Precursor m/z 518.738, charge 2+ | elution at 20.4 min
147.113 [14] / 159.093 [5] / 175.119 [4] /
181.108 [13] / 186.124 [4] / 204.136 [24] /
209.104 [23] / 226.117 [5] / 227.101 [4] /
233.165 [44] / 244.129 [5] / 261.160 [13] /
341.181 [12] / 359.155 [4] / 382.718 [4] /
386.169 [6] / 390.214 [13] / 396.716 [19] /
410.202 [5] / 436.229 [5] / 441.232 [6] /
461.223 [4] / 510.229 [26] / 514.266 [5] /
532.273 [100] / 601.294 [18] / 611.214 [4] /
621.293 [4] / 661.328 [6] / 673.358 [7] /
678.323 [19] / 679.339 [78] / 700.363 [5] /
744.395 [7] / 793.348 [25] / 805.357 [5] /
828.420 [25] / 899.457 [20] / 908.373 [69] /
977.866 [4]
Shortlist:
- KDDGGSSWGK - 99%
PTMs: none | Molecular formula: C43H65N13O17 | Monoisotopic mass: 1035.4621 Da | Intensity explained: 33% | Bonds covered: 7 of 9 | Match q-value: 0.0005
Peak assignments: 147.113 is y1, 159.093 is imm W, 186.124 is y2-H2O, 204.136 is y2, 226.117 is b2-H2O, 227.101 is b2-NH3, 244.129 is b2, 359.155 is b3, 390.214 is y3, 510.229 is p-NH3++, 621.293 is y6, 678.323 is y7, 793.348 is y8, 908.373 is y9

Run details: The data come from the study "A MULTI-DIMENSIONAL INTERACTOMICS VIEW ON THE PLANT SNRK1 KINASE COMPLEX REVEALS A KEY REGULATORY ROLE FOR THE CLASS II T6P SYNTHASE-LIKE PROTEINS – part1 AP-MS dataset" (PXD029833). The sample material stems from Arabidopsis thaliana. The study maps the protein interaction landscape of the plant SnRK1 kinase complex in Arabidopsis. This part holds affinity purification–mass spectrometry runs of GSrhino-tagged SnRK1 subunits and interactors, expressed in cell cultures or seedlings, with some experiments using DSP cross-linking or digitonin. The digest was prepared with trypsin.